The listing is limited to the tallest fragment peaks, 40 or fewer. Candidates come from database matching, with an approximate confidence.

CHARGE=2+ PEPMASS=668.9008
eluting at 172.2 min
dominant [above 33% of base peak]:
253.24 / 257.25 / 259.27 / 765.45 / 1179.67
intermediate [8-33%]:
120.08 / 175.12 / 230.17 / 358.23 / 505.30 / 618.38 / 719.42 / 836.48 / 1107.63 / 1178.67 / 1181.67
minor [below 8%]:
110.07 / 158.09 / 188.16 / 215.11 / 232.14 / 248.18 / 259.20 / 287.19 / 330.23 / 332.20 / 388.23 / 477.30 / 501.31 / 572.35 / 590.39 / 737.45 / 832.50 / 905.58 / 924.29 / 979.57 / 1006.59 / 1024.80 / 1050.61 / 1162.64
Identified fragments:
120.08 → imm(F)
158.09 → y(1)-NH3
175.12 → y(1)
215.11 → y(2)-NH3
230.17 → intact tag
232.14 → y(2)
259.20 → a(1)
287.19 → b(1)
330.23 → a(2)
332.20 → int AFI
358.23 → b(2)
388.23 → y(4)
477.30 → a(3)
501.31 → y(5)
505.30 → b(3)
572.35 → y(6)
590.39 → a(4)
618.38 → b(4)
719.42 → y(7)
737.45 → a(5)
765.45 → b(5)
832.50 → y(8)
836.48 → b(6)
979.57 → y(9)
1006.59 → b(8)
1050.61 → y(10)
Sequence: (tmt)-GAFIFAIGVGR - 99%
Formula: C61[13C]4H102N15[15N]O14
Precursor mass error: +0.3 ppm
Matched intensity: 45%
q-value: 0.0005
Protein match: VWFA domain-containing protein (MGAL_10B052808, A0A8B6CB10)
Protein positions: 179-189
Species: Mytilus galloprovincialis
Measured neutral mass: 1335.787 Da

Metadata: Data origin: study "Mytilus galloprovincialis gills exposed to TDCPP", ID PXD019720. Sample origin: Mytilus galloprovincialis. Sample details: run type: fraction series; material: gills; mixed conditions: control, solvent control (acetone) and TDCPP 10 µg/L at 7 and 28 days; extract: high pH reversed-phase peptide fraction; fraction: fraction 8. The proteins underwent trypsin digestion. Measurements were performed with LTQ Orbitrap Elite as the instrument.